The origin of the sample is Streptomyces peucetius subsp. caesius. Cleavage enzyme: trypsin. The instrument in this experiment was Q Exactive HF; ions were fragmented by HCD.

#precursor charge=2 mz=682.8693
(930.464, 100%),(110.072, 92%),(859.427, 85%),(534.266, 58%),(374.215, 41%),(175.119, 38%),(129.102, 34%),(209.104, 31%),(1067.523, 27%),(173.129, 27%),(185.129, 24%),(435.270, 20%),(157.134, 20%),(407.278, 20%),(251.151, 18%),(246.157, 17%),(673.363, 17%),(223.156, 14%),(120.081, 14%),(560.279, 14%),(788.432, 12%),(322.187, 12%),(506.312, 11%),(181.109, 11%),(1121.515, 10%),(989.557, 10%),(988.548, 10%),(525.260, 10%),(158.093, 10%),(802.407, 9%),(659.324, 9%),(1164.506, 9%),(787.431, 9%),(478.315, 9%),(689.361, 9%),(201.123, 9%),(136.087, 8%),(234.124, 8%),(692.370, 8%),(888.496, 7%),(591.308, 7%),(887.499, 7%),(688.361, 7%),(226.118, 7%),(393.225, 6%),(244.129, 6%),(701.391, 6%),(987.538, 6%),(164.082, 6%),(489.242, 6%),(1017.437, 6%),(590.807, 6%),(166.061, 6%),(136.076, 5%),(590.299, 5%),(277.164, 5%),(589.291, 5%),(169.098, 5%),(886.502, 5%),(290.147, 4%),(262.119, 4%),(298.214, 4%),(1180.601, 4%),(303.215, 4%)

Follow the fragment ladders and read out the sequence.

The precursor sits at m/z 682.8693 with charge 2+, so the neutral mass is 1363.724 Da.

Reading from the C-terminal end, the y series starts at water plus a proton (19.018):
y1 175.119: +156.101 = R
y2 246.157: +71.038 = A
y3 374.215: +128.058 = Q
y4 489.242: +115.027 = D
y5 560.279: +71.037 = A
y6 673.363: +113.084 = L/I
y7 802.407: +129.044 = E
y8 859.427: +57.020 = G
y9 930.464: +71.037 = A
y10 1067.523: +137.059 = H
y11 1180.601: +113.078 = L/I
From the final y ion to the whole peptide (MH+): 184.13 = a gap (could be A + L/I, in either order)

b series from the N-terminal end, starting value H+ (1.007):
b2 185.129: +184.122 = a gap (could be A + L/I, in either order)
b3 298.214: +113.085 = L/I
b4 435.270: +137.056 = H
b5 506.312: +71.042 = A
b7 692.370: +186.058 = a gap (could be A + D, or E + G, in either order)

Together the steps give [184.122]LHAGELADQAR, with each open stretch written as its mass. L = Leu or Ile.

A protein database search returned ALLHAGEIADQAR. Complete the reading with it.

The gap of 184.122 is AL, calculated 184.121.
The whole peptide comes to 1363.721 Da, against 1363.724 measured.

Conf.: 0.99
Peak labels: 110.072 -> H immonium | 157.134 -> a2 | 158.093 -> y1-NH3 | 175.119 -> y1 | 181.109 -> int HA-CO | 185.129 -> b2 | 209.104 -> int HA | 223.156 -> int LH-CO | 246.157 -> y2 | 251.151 -> int LH | 298.214 -> b3 | 374.215 -> y3 | 407.278 -> a4 | 435.270 -> b4 | 478.315 -> a5 | 489.242 -> y4 | 506.312 -> b5 | 525.260 -> y10-H2O^2+ | 534.266 -> y10^2+ | 560.279 -> y5 | 590.807 -> y11^2+ | 591.308 -> y11^2+ iso1 | 673.363 -> y6 | 692.370 -> b7 | 802.407 -> y7 | 859.427 -> y8 | 930.464 -> y9 | 1067.523 -> y10 | 1180.601 -> y11
Likely interfering peptide: TVFNEDHEAFR [z=2] - 201.123 -> b2 | 322.187 -> y2 | 393.225 -> y3 | 659.324 -> y5 | 1017.437 -> y8 | 1164.506 -> y9